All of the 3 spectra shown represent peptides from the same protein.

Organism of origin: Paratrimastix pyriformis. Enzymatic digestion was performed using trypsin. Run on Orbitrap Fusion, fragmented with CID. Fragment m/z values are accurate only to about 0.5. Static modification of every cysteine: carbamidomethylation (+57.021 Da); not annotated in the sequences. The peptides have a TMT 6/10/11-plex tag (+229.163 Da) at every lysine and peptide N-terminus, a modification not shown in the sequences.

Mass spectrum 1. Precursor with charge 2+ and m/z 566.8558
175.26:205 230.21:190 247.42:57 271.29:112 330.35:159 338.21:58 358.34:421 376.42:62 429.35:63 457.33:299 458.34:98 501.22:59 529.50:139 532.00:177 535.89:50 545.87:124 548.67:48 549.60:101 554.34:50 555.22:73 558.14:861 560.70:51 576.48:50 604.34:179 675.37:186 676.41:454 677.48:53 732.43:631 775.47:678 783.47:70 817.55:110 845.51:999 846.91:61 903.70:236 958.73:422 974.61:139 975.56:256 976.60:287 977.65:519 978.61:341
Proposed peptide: QVFAGLLR [99%]
Fragment matches:
175.26 → y_1
358.34 → b_1
429.35 → a_2
457.33 → b_2
458.34 → y_4
529.50 → y_5
558.14 → prec-H2O++
576.48 → a_3
604.34 → b_3
675.37 → b_4
676.41 → y_6
677.48 → y_6 M+1
732.43 → b_5
775.47 → y_7
817.55 → a_6
845.51 → b_6
958.73 → b_7

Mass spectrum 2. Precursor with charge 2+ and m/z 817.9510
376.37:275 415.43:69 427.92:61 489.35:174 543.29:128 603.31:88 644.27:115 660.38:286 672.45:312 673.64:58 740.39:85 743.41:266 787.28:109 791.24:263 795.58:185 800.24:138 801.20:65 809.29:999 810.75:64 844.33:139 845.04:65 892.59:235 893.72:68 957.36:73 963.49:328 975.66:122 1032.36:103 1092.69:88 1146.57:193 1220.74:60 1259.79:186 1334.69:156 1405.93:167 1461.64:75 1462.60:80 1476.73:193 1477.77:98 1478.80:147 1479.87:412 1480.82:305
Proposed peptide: ANQEATMGNLK [99%]
Fragment matches:
376.37 → y_1
415.43 → b_2
489.35 → y_2
543.29 → b_3
603.31 → y_3
644.27 → a_4
660.38 → y_4
672.45 → b_4
673.64 → b_4 M+1
743.41 → b_5
791.24 → y_5
809.29 → prec-H2O++
844.33 → b_6
892.59 → y_6
893.72 → y_6 M+1
957.36 → b_7-H2O
963.49 → y_7
975.66 → b_7
1032.36 → b_8
1092.69 → y_8
1146.57 → b_9
1220.74 → y_9
1259.79 → b_10
1334.69 → y_10

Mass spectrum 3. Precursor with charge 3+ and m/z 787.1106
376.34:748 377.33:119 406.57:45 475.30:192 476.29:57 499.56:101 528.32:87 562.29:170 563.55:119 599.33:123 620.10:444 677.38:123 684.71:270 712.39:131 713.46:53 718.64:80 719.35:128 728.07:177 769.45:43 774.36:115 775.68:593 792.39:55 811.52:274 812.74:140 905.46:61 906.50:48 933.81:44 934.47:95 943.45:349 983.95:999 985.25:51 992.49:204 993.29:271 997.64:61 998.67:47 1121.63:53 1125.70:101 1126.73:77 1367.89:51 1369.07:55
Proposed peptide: NALALVDAQLESLDDSVK [99%]
Fragment matches:
376.34 → y_1
377.33 → y_1 M+1
475.30 → y_2
476.29 → y_2 M+1
499.56 → b_8++
528.32 → b_3
562.29 → y_3
563.55 → b_9++
599.33 → b_4
620.10 → b_10++
677.38 → y_4
684.71 → b_11++
712.39 → b_5
713.46 → b_5 M+1
719.35 → b_12-H2O++ or b_12-NH3++
728.07 → b_12++
774.36 → y_5-H2O
775.68 → b_13-H2O++
792.39 → y_5
811.52 → b_6
905.46 → y_6
934.47 → b_16-H2O++ or b_16-NH3++
943.45 → b_16++
983.95 → b_17-H2O++
992.49 → y_7
997.64 → b_8
998.67 → b_8 M+1
1121.63 → y_8
1125.70 → b_9
1126.73 → b_9 M+1
1367.89 → b_11
1369.07 → b_11 M+1

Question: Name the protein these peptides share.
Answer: CCR4-NOT transcription complex subunit 10 (PAPYR_8443, A0ABQ8UF71).

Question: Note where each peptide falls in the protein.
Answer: ANQEATMGNLK (491-501), QVFAGLLR (578-585), NALALVDAQLESLDDSVK (666-683).

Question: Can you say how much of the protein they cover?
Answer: Sequence coverage is 4% (37 of 923 residues).